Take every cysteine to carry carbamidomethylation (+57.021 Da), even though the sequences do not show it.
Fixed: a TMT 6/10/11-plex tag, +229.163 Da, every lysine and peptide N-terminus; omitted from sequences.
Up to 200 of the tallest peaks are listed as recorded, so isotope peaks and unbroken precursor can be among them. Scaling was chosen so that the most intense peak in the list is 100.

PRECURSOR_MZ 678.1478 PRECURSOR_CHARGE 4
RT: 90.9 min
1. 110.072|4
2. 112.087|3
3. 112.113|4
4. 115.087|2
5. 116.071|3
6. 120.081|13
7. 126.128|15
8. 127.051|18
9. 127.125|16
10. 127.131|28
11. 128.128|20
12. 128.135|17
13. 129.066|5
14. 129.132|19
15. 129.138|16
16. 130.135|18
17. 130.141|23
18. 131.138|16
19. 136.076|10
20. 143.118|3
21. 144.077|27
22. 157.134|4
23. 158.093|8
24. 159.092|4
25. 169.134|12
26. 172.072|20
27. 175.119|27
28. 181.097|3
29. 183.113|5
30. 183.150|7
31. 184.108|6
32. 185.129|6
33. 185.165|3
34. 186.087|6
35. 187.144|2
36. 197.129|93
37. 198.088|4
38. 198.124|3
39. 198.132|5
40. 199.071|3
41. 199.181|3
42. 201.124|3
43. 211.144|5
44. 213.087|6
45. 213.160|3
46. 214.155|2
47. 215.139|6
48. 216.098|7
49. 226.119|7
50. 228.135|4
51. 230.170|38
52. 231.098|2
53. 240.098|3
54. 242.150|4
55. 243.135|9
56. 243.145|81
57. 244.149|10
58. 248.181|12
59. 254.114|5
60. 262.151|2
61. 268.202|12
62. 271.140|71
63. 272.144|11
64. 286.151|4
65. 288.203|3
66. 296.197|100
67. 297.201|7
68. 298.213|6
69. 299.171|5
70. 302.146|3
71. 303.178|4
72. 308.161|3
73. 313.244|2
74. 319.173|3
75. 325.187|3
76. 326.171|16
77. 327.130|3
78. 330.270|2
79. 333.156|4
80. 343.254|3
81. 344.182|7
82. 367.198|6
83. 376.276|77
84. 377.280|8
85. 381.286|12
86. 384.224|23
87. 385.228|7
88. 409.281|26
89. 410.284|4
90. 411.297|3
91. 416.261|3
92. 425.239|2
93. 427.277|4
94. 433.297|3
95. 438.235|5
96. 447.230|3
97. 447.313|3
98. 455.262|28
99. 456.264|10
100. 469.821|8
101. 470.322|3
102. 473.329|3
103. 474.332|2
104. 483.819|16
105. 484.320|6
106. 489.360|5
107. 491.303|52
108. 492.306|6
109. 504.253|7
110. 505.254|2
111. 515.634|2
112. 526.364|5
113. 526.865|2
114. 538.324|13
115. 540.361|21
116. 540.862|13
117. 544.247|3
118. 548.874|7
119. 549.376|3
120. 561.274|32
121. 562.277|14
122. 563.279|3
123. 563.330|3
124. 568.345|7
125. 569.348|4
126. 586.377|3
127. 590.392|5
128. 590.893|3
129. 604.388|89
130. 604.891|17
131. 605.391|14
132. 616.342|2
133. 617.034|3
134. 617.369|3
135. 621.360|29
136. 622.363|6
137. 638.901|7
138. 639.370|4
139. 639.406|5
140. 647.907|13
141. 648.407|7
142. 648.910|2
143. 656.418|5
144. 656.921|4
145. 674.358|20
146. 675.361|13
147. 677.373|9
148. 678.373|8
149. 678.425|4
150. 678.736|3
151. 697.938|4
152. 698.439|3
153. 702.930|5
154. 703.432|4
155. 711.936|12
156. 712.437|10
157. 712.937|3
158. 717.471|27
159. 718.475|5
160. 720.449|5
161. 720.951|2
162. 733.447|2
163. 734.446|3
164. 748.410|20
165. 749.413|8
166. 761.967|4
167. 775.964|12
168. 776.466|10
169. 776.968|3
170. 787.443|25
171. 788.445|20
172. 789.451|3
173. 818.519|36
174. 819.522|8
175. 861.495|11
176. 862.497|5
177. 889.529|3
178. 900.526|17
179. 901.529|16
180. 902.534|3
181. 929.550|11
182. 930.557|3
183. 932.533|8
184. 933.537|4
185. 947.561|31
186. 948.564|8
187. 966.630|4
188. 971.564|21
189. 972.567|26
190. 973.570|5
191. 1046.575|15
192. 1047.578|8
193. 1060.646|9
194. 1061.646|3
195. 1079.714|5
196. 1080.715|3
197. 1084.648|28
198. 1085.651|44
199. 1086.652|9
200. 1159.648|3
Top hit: LRIPSGILQSQQLNALANFLQR
Posterior probability: 0.99
Molecular formula: C118[13C]4H206N35[15N]O33; Residues whose order the peaks leave open: R2-G6, A17-N18
Assignments:
112.087	Imm-R-NH3
120.081	Imm-F
126.128	tag reporter
127.125	tag reporter
127.131	tag reporter
128.128	tag reporter
128.135	tag reporter
129.132	tag reporter
129.138	tag reporter
130.135	tag reporter
130.141	tag reporter
131.138	tag reporter
158.093	y1-NH3+
175.119	y1+
230.170	cleaved tag
286.151	y2-NH3+
298.213	b3-NH3++
299.171	internal-LNA
303.178	y2+
333.156	internal-ANF
343.254	b1+
416.261	y3+
427.277	b6++
483.819	b7++
484.320	b7++ isotope
540.361	b8++
540.862	b8++ isotope
563.330	y4+
604.388	b9++
604.891	b9++ isotope
605.391	b9++ 2nd isotope
638.901	b10-H2O++
639.406	b10-H2O++ isotope
647.907	b10++
648.407	b10++ isotope
648.910	b10++ 2nd isotope
702.930	b11-H2O++
703.432	b11-H2O++ isotope
711.936	b11++
712.437	b11++ isotope
712.937	b11++ 2nd isotope
748.410	y6+
749.413	y6+ isotope
775.964	b12++
776.466	b12++ isotope
776.968	b12++ 2nd isotope
861.495	y7+
862.497	y7+ isotope
889.529	b14++
932.533	y8+
933.537	y8+ isotope
966.630	b7+
1046.575	y9+
1047.578	y9+ isotope
1079.714	b8+
1080.715	b8+ isotope

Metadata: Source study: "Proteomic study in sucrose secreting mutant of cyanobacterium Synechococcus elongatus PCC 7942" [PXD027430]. Derived from Synechococcus elongatus PCC 7942 = FACHB-805. Sample details: strain: PCC 7942. Digestion was done with trypsin. The mass spectrometer was Q Exactive HF.